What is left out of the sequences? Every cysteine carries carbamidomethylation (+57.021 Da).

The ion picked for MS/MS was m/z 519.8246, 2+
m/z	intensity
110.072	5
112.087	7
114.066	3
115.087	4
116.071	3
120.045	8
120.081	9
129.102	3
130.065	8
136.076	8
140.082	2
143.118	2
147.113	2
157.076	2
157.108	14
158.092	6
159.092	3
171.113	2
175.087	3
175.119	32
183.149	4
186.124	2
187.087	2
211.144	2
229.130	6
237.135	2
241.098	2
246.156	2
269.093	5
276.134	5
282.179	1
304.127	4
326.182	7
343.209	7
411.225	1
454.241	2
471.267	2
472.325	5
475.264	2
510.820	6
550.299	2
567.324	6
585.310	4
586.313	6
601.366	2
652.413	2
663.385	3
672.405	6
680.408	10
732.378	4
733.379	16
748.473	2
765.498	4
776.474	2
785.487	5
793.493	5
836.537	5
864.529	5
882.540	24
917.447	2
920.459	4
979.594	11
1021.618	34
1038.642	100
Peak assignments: y1 175.119; y2 246.156; y4 472.325; y5 601.366; y6 672.405; y7 785.487; y8 882.540; b5 567.324; b6 680.408; b7 793.493; b8 864.529; y1-H2O 157.108; y1-NH3 158.092; y2-NH3 229.130; b2-NH3 237.135; b5-NH3 550.299; b6-NH3 663.385; a6 652.413; a7 765.498; a8 836.537; precursor-H2O²⁺ 510.820; precursor 1038.642; int(PLA) 282.179; int(PLAE) 411.225; immonium R-NH3 112.087
ID: RPLAELIAR (0.85); or RPLAELLAR (0.15)
Chemical formula: C46H83N15O12; Precursor mass error: +0.1 ppm; Residues whose order the peaks leave open: none

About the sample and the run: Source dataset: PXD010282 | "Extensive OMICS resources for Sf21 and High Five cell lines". Organisms in this study: Spodoptera frugiperda and Trichoplusia ni. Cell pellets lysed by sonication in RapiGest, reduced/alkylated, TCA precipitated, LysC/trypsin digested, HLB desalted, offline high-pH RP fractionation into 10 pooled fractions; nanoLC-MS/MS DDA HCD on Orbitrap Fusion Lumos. The sample: strain: Sf21; material: cells; extract: tryptic peptides, high pH reversed-phase prefractionated; method: MaxQuant Andromeda peak list, HCD FTMS. Cleaved with trypsin. The software merged each recognised isotope cluster into one peak at charge 1.